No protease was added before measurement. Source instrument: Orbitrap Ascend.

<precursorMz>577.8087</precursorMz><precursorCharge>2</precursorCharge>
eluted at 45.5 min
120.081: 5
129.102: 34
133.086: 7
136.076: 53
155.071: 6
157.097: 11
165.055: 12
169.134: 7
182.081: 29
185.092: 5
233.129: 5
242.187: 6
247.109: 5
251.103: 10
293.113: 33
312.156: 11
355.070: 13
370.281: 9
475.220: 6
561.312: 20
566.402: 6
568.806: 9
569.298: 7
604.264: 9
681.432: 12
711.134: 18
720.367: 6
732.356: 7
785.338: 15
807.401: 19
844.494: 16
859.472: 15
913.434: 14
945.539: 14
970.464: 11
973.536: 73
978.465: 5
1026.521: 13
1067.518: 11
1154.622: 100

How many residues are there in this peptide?
Peptide length = 9 residues.

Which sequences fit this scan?
KLKPVDYEY 99%

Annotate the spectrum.
* 136.076 = imm(Y)
* 182.081 = y1
* 242.187 = b2
* 293.113 = y2-H2O
* 312.156 = int. PVD
* 370.281 = b3
* 475.220 = int. PVDY
* 566.402 = b5
* 568.806 = precursor-H2O++
* 569.298 = precursor-NH3++
* 604.264 = int. PVDYE
* 681.432 = b6
* 785.338 = y6
* 844.494 = b7
* 913.434 = y7
* 945.539 = a8
* 973.536 = b8
* 1026.521 = y8

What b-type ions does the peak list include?
b2, b3, b5, b6, b7 and b8.

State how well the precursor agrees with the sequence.
Against the calculated m/z of 577.8082, the error is +0.8 ppm.

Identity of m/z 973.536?
The ion observed at m/z 973.536 is b8. It represents the first 8 residues (KLKPVDYE), charge 1+.

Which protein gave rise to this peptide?
Mitogen-activated protein kinase kinase kinase 14 (MAP3K14, Q99558), residues 385 to 393.